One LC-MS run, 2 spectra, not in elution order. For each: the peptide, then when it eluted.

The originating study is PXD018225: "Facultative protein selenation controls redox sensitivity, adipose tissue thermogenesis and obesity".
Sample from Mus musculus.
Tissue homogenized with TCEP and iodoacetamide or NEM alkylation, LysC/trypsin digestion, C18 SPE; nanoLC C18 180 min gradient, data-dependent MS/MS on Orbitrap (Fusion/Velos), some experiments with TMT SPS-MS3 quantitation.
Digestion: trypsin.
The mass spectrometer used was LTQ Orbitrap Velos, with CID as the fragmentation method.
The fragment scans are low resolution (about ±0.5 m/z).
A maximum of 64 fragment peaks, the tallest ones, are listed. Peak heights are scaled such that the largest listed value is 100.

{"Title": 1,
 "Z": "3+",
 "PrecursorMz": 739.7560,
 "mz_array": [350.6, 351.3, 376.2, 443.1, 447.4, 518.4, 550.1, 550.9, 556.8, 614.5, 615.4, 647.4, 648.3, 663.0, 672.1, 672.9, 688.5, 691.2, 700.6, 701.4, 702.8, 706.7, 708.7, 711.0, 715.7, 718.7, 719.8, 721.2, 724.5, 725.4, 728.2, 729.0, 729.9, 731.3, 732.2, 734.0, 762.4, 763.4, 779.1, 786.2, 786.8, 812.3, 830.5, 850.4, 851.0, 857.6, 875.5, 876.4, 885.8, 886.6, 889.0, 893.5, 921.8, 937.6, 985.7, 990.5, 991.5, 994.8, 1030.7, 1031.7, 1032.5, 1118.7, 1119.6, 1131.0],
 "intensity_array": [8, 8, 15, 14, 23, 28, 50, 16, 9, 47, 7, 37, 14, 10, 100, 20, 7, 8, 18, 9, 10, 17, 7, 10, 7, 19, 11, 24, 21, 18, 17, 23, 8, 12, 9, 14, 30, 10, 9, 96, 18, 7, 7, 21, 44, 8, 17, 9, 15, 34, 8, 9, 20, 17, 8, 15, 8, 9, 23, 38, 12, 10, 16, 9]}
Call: [TMT6plex]-K[TMT6plex]ILAC[Nethylmaleimide]DDLDEAAK[TMT6plex]
Assignment confidence: almost certain
Annotated peaks: 376.2 y(1), 443.1 b(4)²⁺, 447.4 y(2), 518.4 y(3), 614.5 b(6)²⁺, 647.4 y(4), 648.3 y(4) iso1, 663.0 b(7)-H2O²⁺, 672.1 b(7)²⁺, 700.6 b(2), 701.4 b(2) iso1, 702.8 y(10)²⁺, 734.0 p-H2O³⁺, 762.4 y(5), 763.4 y(5) iso1, 786.2 b(9)²⁺, 857.6 y(6)-H2O, 875.5 y(6), 876.4 y(6) iso1, 921.8 b(12)²⁺, 990.5 y(7), 991.5 y(7) iso1
RT (min): 57.7

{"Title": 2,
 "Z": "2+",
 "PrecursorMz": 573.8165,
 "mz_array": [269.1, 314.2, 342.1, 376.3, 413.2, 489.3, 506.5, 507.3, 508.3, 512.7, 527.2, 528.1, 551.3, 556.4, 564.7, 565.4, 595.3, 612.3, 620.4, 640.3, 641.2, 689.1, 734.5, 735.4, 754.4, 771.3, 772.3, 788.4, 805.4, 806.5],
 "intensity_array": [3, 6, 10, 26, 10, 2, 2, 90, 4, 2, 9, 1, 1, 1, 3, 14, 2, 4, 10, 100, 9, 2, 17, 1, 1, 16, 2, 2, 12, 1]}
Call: C[Nethylmaleimide]IANIMK[TMT6plex]
Assignment confidence: almost certain
Annotated peaks: 314.2 a(2), 342.1 b(2), 376.3 y(1), 413.2 b(3), 507.3 y(2), 508.3 y(2) iso1, 527.2 b(4), 528.1 b(4) iso1, 564.7 p-H2O²⁺, 612.3 a(5), 620.4 y(3), 640.3 b(5), 641.2 b(5) iso1, 734.5 y(4), 735.4 y(4) iso1, 771.3 b(6), 772.3 b(6) iso1, 805.4 y(5), 806.5 y(5) iso1
RT (min): 84.0